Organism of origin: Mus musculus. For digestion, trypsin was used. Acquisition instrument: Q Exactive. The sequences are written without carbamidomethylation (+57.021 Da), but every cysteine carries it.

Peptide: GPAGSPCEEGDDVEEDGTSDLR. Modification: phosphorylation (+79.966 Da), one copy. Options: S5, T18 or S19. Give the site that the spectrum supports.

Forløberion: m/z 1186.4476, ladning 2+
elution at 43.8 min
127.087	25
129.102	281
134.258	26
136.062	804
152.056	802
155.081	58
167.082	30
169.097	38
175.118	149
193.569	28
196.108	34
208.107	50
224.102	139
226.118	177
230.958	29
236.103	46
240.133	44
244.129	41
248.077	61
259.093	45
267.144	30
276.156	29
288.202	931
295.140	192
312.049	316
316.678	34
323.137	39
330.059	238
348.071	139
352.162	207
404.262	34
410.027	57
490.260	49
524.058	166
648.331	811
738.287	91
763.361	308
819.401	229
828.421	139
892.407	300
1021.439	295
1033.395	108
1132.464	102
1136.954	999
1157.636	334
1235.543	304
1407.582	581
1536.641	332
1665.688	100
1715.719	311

Ion(s) y6+ at 648.331, y13+ at 1407.582 and y14+ at 1536.641: match for S5, no match for T18. ion(s): y6+ at 648.331, y13+ at 1407.582 and y14+ at 1536.641 | fits: S5 | does not fit: S19. S5 is the site: GPAGS[+79.9663]PCEEGDDVEEDGTSDLR.

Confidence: very strong
Peak assignments:
ion	m/z
a2+	127.087
b2+	155.081
int. PA	169.097
y1+	175.118
b3-H2O+	208.107
b3+	226.118
int. EE	259.093
y2+	288.202
b5-H3PO4+	352.162
y4+	490.260
y6+	648.331
b8-H3PO4+	738.287
y7+	763.361
y8+	892.407
y9+	1021.439
y11+	1235.543
y13+	1407.582
y14+	1536.641
y15+	1665.688